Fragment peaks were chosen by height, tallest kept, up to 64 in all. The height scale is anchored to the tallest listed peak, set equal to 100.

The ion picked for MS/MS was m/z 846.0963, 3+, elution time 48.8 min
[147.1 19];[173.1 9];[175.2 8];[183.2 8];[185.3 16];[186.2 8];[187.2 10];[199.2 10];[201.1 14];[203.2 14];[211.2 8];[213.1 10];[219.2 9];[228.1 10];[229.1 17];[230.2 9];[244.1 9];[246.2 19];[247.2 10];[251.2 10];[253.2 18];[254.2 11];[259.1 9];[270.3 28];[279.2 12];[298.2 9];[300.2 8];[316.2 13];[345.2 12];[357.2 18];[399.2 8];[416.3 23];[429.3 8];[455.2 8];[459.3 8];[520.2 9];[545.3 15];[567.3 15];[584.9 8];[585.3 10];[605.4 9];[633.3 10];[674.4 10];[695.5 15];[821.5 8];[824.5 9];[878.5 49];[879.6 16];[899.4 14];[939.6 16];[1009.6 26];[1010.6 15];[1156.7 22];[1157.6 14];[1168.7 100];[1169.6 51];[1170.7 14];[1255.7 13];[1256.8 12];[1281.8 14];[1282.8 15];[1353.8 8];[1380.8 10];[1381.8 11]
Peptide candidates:
* IRPTVQEDGGDIVFMGFEEGIVK (0.99)
Chemical formula: C113H178N28O36S
Calculated monoisotopic mass: 2535.2679 Da
Error: -0.3 ppm
Organism: Apis mellifera
Residues the ladder does not order: I1-R2, P3-V5, G9-D11, G20-I21
Assigned peaks: [(147.1, "y1 +K"), (246.2, "y2 +V"), (416.3, "y4 +GI"), (545.3, "y5 +E"), (674.4, "y6 +E"), (821.5, "y7 +F"), (878.5, "y8 +G"), (1009.6, "y9 +M"), (1156.7, "y10 +F"), (1255.7, "y11 +V"), (270.3, "b2 +IR"), (567.3, "b5 +PTV"), (695.5, "b6 +Q"), (824.5, "b7 +E"), (939.6, "b8 +D"), (1168.7, "b11 +GGD"), (584.9, "b11 2+"), (1281.8, "b12 +I"), (1380.8, "b13 +V"), (253.2, "b2-NH3"), (175.2, "b3-H2O 2+"), (879.6, "y8 isotope"), (1010.6, "y9 isotope"), (1157.6, "y10 isotope"), (1169.6, "b11 isotope"), (1256.8, "y11 isotope")]

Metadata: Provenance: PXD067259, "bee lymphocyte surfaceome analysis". The sample comes from Apis mellifera. Recorded for this sample: material: hemocytes; extract: cell-surface tryptic shaving peptides. Proteolysis was carried out with trypsin. Recorded with HCD fragmentation (instrument: Orbitrap Exploris 240). Fragment tolerance: 0.5 m/z.